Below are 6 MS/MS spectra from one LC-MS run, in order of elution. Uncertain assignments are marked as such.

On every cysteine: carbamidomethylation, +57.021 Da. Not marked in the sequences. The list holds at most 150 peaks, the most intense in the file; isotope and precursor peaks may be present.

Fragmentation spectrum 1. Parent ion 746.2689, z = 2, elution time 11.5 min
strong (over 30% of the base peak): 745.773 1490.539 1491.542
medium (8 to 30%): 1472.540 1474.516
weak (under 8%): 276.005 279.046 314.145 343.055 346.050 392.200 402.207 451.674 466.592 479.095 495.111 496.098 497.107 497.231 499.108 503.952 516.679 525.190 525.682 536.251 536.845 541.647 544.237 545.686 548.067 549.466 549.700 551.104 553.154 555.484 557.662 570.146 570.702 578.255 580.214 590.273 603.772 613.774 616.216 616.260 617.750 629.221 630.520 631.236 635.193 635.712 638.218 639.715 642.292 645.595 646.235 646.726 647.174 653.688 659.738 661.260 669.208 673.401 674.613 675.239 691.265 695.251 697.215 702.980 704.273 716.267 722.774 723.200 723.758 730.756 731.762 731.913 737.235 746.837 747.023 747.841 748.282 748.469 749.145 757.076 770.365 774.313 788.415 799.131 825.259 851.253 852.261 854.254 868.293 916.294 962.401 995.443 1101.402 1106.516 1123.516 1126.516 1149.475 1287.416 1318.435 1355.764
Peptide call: no peptide assigned
Precursor neutral mass: 1490.523 Da

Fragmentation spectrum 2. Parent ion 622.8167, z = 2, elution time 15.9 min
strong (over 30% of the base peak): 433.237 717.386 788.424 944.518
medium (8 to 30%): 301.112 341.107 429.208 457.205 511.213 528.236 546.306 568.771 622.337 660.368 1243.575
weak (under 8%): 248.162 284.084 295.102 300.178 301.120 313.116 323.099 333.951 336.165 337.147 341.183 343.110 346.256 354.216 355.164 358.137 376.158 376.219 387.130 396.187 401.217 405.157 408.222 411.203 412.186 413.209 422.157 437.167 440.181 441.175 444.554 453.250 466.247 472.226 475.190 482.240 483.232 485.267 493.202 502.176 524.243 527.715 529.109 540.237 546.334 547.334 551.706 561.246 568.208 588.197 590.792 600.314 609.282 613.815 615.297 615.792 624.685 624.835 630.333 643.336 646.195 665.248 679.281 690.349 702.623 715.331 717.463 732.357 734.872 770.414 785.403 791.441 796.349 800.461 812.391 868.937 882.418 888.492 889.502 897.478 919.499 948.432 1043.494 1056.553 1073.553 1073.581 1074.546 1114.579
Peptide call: QNDVAGQVASQK
ID confidence: unlikely
Could also be: QNDVGAQVASQK - unlikely
Precursor neutral mass: 1243.619 Da
Matched peaks (top candidate):
341.107  b3-NH3
358.137  b3
429.208  a4
433.237  y4
440.181  b4-NH3
457.205  b4
511.213  b5-NH3
528.236  b5
613.815  prec-H2O^2
643.336  y6-NH3
660.368  y6
717.386  y7
770.414  y8-H2O
788.424  y8
812.391  b8

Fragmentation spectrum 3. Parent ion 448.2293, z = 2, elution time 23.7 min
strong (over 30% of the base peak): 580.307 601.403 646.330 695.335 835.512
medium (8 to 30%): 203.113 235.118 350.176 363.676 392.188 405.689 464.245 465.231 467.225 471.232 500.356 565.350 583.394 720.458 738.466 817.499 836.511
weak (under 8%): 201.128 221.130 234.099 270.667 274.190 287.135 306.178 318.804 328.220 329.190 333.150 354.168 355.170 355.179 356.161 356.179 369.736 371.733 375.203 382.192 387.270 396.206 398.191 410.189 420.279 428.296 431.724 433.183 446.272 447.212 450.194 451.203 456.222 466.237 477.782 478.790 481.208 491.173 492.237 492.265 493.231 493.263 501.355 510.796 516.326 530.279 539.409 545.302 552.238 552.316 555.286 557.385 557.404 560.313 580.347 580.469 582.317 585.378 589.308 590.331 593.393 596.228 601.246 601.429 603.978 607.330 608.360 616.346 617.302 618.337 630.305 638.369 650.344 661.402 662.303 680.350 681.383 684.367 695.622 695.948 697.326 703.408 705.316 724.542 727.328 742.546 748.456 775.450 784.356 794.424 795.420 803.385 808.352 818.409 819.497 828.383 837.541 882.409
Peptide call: SIDIYER
ID confidence: possible
Could also be: nothing close
Precursor neutral mass: 894.444 Da
Matched peaks:
287.135  y2-NH3
396.206  y6-NH3^2
450.194  y3-NH3
467.225  y3
580.307  y4
695.335  y5
Further peaks fit a co-eluting peptide: QLMHPHTLIVR (3+, m/z 448.92): y3 387.270, y4 500.356, y5 601.403, y6 738.466, y7 835.512

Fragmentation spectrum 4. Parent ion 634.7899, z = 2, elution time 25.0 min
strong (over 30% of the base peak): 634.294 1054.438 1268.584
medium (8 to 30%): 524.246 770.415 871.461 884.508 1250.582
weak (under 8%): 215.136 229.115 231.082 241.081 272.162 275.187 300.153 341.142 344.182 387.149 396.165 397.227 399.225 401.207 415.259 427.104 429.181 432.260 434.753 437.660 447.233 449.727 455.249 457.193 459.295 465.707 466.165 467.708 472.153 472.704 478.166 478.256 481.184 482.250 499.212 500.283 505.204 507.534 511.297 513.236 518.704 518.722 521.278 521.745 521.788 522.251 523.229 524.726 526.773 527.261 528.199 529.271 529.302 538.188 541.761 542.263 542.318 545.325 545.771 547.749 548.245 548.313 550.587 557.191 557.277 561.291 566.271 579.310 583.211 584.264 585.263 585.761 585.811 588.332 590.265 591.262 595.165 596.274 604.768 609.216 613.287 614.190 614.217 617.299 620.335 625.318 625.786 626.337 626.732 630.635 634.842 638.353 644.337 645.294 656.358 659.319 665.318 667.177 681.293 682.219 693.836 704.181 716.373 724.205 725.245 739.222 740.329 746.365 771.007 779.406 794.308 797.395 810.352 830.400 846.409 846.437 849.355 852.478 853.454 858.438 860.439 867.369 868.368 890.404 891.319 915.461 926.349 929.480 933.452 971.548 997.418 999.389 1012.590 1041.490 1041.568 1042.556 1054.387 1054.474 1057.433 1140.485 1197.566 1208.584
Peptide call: none found
Precursor neutral mass: 1267.565 Da
A peptide near this m/z would explain some peaks: VEAVTPEAGGALR (2+, m/z 635.34): b3 300.153, b4 399.225, y8 770.415, y9 871.461, y11 1041.568

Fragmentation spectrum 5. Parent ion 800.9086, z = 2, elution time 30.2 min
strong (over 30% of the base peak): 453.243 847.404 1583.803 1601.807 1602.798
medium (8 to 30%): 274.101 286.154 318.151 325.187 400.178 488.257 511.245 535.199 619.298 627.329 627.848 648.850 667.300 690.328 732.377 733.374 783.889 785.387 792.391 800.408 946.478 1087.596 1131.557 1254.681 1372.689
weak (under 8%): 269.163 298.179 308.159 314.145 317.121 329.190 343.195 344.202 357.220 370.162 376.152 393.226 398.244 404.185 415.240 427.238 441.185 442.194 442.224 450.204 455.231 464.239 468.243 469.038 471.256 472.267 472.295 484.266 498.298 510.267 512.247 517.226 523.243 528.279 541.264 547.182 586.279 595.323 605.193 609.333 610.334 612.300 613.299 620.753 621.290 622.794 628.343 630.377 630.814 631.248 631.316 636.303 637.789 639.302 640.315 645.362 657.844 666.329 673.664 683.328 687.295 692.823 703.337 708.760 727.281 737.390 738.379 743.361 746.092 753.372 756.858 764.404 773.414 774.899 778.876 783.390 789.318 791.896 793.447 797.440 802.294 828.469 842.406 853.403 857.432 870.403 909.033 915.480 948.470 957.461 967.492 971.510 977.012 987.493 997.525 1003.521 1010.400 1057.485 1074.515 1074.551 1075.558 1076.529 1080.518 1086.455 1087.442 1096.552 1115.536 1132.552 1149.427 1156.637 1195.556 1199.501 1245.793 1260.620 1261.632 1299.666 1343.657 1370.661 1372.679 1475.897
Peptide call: (pyro)-QTIQGQVDLFNAQR
ID confidence: unlikely
Could also be: nothing close
Precursor neutral mass: 1599.803 Da
Matched peaks:
286.154  y2-NH3
298.179  a3
308.159  b3-H2O
488.257  y4
511.245  b5
512.247  b5+i
621.290  b6-H2O
639.302  b6
738.379  b7
791.896  prec-H2O^2
792.391  prec-NH3^2
853.403  b8
948.470  b9-H2O
1096.552  b10-NH3

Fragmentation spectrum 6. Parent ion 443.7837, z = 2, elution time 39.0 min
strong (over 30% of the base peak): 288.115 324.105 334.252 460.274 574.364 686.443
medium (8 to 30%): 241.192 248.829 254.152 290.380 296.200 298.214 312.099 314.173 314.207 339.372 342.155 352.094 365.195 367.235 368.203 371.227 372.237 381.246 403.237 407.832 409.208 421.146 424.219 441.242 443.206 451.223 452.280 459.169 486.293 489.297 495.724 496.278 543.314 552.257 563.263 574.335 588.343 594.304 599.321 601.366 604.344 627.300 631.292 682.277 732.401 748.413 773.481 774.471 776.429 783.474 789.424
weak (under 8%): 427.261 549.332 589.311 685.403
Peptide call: LSLIAEIK
ID confidence: likely
Could also be: nothing close
Precursor neutral mass: 885.553 Da
Matched peaks:
296.200  b3-H2O
314.207  b3
371.227  y3-H2O
460.274  y4
686.443  y6
773.481  y7

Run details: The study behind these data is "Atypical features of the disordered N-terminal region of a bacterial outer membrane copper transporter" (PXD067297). Biological source: Caulobacter vibrioides NA1000. The sample: strain: NA1000; medium: PYE. Peptides were generated by digestion with trypsin. The data come from timsTOF Pro.